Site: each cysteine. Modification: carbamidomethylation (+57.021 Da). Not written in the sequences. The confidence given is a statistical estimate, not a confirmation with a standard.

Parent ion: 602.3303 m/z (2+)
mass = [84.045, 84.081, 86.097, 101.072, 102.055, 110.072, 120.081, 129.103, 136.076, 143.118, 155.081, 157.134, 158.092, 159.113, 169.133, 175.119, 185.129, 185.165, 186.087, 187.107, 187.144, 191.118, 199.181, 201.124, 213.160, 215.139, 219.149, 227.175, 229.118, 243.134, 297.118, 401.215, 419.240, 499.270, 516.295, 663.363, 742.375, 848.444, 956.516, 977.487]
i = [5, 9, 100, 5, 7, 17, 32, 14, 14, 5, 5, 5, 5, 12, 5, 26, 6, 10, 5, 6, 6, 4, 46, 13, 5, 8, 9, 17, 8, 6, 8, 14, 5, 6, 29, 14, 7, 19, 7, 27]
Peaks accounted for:
| m/z | ion |
|---|---|
| 175.119 | y(1) |
| 419.240 | y(3) |
| 516.295 | y(4) |
| 663.363 | y(5) |
| 848.444 | y(7) |
| 977.487 | y(8) |
| 227.175 | b(2) |
| 158.092 | y(1)-NH3 |
| 499.270 | y(4)-NH3 |
| 199.181 | a(2) |
| 186.087 | internal GQ |
| 215.139 | internal LE-CO |
| 243.134 | internal LE |
| 84.045 | immonium E-H2O |
| 86.097 | immonium L/I |
| 101.072 | immonium Q |
| 102.055 | immonium E |
| 120.081 | immonium F |
Peptide: LLEGQFPPFR (confident, 99%)
Modifications: none
Chemical formula: C58H86N14O14
Explained intensity: 66%
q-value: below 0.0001
From protein: Beta sliding clamp (dnaN, Q0RUQ2)

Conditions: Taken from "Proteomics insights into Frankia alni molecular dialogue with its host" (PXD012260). Sampled organism(s): Frankia alni ACN14a. Conditions of this sample: strain: ACN14a. The sample was digested using trypsin. Run on Q Exactive.